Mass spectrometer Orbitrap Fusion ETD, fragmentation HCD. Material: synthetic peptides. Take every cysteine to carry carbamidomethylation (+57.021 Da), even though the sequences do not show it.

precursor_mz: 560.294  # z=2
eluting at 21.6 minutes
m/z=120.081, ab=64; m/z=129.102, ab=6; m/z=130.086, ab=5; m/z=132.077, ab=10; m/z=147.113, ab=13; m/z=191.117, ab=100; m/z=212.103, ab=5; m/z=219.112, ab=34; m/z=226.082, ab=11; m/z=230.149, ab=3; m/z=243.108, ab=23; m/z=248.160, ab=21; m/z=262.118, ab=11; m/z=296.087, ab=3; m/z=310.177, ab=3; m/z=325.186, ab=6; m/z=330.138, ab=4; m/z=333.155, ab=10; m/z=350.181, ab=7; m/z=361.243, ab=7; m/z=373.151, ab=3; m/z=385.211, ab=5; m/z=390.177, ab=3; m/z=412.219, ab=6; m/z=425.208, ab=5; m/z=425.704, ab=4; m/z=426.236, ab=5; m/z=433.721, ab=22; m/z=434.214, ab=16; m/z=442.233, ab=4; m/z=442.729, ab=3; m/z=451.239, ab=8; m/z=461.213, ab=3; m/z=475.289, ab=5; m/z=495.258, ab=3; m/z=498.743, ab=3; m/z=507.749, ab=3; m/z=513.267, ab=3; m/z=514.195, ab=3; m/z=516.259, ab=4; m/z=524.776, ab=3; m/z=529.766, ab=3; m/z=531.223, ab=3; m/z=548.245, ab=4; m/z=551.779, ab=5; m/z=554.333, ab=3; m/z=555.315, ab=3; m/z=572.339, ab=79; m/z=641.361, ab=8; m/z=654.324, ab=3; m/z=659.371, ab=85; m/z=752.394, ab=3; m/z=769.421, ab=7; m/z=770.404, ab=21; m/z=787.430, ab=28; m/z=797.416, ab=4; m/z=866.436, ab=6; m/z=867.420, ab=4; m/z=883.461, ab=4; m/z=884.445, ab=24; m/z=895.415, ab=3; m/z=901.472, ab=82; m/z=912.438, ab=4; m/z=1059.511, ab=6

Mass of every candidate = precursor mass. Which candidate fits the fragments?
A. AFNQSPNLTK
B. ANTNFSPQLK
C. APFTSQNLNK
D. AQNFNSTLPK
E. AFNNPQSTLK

Pick A, AFNQSPNLTK. How many b and y ions does each candidate match? 14 for A, 4 for B, 2 for C, 4 for D and 8 for E.

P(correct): 0.99
Labelled peaks:
147.113  y(1)
248.160  y(2)
361.243  y(3)
475.289  y(4)
572.339  y(5)
659.371  y(6)
787.430  y(7)
901.472  y(8)
451.239  y(8)++
524.776  y(9)++
219.112  b(2)
333.155  b(3)
461.213  b(4)
548.245  b(5)
129.102  y(1)-H2O
130.086  y(1)-NH3
230.149  y(2)-H2O
554.333  y(5)-H2O
555.315  y(5)-NH3
641.361  y(6)-H2O
769.421  y(7)-H2O
770.404  y(7)-NH3
385.211  y(7)-H2O++
883.461  y(8)-H2O
884.445  y(8)-NH3
442.233  y(8)-H2O++
442.729  y(8)-NH3++
516.259  y(9)-NH3++
531.223  b(5)-NH3
191.117  a(2)
551.779  parent-NH3++
212.103  internal PN
243.108  internal NQ
262.118  internal FN
325.186  internal PNL
330.138  internal NQS
390.177  internal FNQ
412.219  internal SPNL
426.236  internal PNLT
120.081  Imm-F